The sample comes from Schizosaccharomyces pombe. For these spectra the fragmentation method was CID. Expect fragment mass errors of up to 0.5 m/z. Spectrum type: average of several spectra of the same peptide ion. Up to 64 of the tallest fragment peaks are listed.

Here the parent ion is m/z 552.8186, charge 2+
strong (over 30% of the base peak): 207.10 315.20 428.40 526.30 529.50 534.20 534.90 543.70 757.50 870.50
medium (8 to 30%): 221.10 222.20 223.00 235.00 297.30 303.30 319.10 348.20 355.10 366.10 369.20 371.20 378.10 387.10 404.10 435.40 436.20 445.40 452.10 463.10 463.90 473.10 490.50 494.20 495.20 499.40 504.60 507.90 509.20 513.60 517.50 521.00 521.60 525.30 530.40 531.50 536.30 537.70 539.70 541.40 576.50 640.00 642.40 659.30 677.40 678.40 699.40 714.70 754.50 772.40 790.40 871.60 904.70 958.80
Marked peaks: 315.20 -> y3 +PAK, 428.40 -> y4 +L, 529.50 -> y5 +T, 642.40 -> y6 +I, 757.50 -> y7 +D, 870.50 -> y8 +L, 235.00 -> b2 +SF, 348.20 -> b3 +L, 463.10 -> b4 +D, 576.50 -> b5 +I, 677.40 -> b6 +T, 790.40 -> b7 +L, 297.30 -> y3-H2O, 659.30 -> b6-H2O, 772.40 -> b7-H2O, 207.10 -> a2, 543.70 -> prec-H2O(2+), 530.40 -> y5+i, 678.40 -> b6+i, 871.60 -> y8+i
Call: SFLDITLPAK (prob. 0.99)
Modifications: none | Chemical formula: C52H85N11O15 | Calculated monoisotopic mass: 1103.6227 Da | Backbone bonds with an ion: 6 of 9 | From protein: Protein kinase rad3 (rad3, Q02099) | Location: 2023-2032 | Organism: Schizosaccharomyces pombe | Order taken from the database: S1-F2, P8-K10